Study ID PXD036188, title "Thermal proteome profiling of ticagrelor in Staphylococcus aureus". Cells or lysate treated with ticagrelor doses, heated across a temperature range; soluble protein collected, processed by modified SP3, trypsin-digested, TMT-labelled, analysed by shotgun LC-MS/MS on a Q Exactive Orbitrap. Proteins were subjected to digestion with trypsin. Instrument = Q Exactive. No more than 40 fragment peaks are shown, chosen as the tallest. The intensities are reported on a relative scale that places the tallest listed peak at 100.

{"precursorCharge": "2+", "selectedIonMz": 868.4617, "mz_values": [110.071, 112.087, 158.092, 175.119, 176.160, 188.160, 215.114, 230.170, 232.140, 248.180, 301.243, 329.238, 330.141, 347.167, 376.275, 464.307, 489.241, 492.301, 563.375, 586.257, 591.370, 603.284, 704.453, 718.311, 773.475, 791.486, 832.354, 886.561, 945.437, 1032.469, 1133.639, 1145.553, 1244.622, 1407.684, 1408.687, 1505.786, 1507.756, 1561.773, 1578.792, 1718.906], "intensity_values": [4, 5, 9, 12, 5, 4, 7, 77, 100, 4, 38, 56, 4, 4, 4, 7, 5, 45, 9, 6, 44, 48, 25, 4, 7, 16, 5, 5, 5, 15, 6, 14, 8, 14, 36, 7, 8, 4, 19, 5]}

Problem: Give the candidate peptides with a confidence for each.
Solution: [TMT6plex]-VYVISLNDNAADGR
Confidence in the match: 99%

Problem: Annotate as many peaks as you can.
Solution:
112.087  immonium R-NH3
158.092  y1-NH3
175.119  y1
215.114  y2-NH3
230.170  whole tag
232.140  y2
301.243  a1
329.238  b1
330.141  y3-NH3
347.167  y3
464.307  a2
489.241  y5
492.301  b2
563.375  a3
586.257  y6-NH3
591.370  b3
603.284  y6
704.453  b4
718.311  y7
773.475  b5-H2O
791.486  b5
832.354  y8
886.561  b6-H2O
945.437  y9
1032.469  y10
1133.639  b8
1145.553  y11
1244.622  y12
1407.684  y13

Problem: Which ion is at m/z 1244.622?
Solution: m/z 1244.622 is y12: the last 12 residues (VISLNDNAADGR), charge 1+.

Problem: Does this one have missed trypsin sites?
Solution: None were missed.

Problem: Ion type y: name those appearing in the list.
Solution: y1, y2, y3, y5, y6, y7, y8, y9, y10, y11, y12 and y13.